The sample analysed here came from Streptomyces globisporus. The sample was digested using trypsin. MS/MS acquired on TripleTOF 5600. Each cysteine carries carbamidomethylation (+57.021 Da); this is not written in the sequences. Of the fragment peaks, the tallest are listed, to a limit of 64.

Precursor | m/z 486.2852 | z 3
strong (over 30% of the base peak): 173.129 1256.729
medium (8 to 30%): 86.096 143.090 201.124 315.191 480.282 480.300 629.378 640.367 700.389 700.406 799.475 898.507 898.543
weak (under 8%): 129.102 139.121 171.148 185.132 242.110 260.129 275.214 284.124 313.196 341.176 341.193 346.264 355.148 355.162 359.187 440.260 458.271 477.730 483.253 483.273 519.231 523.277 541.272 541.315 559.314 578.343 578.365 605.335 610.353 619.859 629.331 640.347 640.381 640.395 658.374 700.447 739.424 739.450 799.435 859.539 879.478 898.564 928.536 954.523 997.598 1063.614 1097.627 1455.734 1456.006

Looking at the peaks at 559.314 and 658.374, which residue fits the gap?
Gap of 99.060 observed, consistent with residue mass 99.068 for valine (V).

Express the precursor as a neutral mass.
Neutral mass = 3 × (m/z − 1.00728) = 1455.834 Da.

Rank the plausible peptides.
SLTGTVVVAPADAKK
Confidence in the match: 99%

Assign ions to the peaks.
[(1256.73, "y13"), (173.13, "a2"), (201.12, "b2"), (799.48, "y8"), (315.19, "y6²⁺"), (700.41, "y7"), (480.28, "precursor-H2O³⁺"), (640.37, "b7-H2O"), (86.10, "imm. L/I"), (898.54, "y9"), (341.18, "b4-H2O"), (129.10, "y1-H2O"), (578.34, "y12²⁺"), (619.86, "y13-H2O²⁺"), (739.42, "b8-H2O"), (541.32, "y11-NH3²⁺"), (359.19, "b4"), (658.37, "b7"), (275.21, "y2"), (355.16, "int APAD"), (997.60, "y10"), (559.31, "b6"), (284.12, "int PAD")]

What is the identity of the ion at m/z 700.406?
At m/z 700.406: y7, corresponding to the last 7 residues (APADAKK), charge 1+.